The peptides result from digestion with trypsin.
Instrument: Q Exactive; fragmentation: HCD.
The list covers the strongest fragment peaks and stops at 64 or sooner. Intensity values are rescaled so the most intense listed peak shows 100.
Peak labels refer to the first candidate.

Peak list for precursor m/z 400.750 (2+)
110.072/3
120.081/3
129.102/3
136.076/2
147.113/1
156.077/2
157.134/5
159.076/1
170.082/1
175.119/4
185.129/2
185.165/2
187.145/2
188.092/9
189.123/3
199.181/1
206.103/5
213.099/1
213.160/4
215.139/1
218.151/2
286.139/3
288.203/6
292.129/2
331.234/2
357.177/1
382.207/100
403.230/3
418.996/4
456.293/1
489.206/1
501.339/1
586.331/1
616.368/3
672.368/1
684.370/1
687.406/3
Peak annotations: y(1)-H2O+ = 129.102, y(1)+ = 147.113, a(2)+ = 157.134, b(2)+ = 185.129, y(2)+ = 218.151, y(3)+ = 331.234, y(5)+ = 501.339, y(6)+ = 616.368, y(7)+ = 687.406
Proposed peptide: LADAVLAK [80%] / IADVAALK [10%]
More than one sequence is compatible with the scan.